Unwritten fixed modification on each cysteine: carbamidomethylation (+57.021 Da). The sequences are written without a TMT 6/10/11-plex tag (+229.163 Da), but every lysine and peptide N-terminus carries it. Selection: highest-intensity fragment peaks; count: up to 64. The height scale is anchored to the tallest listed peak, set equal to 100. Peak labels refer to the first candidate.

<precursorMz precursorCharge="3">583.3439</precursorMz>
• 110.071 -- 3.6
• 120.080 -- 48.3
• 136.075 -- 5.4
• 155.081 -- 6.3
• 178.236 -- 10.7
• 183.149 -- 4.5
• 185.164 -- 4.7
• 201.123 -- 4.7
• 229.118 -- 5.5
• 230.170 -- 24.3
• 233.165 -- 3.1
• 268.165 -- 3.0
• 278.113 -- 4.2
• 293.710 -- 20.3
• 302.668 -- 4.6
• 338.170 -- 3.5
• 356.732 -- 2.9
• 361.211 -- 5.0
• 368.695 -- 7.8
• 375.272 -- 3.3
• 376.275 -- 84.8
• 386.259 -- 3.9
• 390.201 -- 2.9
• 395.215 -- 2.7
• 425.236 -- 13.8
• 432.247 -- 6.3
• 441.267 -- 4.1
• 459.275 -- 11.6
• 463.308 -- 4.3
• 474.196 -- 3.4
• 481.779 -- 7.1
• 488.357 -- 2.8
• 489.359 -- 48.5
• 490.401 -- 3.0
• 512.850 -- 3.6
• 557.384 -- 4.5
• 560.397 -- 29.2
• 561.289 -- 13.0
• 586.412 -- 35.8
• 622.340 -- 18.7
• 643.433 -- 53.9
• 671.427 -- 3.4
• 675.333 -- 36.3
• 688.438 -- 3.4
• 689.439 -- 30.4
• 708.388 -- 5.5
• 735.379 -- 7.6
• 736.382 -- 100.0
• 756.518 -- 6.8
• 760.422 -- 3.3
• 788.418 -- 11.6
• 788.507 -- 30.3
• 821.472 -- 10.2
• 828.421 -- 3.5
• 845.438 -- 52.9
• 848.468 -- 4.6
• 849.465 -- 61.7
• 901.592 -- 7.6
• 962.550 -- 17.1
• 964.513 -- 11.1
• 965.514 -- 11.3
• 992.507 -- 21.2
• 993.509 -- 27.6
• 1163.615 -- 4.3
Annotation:
imm F: 120.080
internal GP: 155.081
tag ion: 230.170
internal LGP: 268.165
y3²⁺: 293.710
b1: 361.211
y1: 376.275
b2: 432.247
y2: 489.359
b3: 561.289
y3: 586.412
y4: 643.433
b4: 675.333
y5: 756.518
a5: 760.422
b5: 788.418
b6: 845.438
a7: 964.513
a7 13C: 965.514
b7: 992.507
Candidate sequences: {"MAENLGFLGPLK": "confident"}
Elemental formula: C75[13C]8H136N16[15N]2O20S | Error: -0.5 ppm | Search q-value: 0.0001 | Protein match: Succinate--CoA ligase [ADP-forming] subunit beta, mitochondrial (SUCLG2, A0ABI7W6B3) | Protein positions: 207-218 | Measured neutral mass: 1747.010 Da | Stretches of unproven order: none

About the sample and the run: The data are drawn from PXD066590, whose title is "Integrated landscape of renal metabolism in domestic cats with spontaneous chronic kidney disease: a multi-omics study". Material from Felis catus was analysed. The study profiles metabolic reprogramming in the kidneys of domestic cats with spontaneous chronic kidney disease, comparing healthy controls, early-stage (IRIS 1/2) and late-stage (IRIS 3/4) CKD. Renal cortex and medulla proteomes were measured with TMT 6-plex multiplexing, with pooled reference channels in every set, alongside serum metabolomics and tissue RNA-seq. Sample details: material: kidney medulla. Enzyme used for proteolysis: trypsin. Instrument | Orbitrap Fusion Lumos.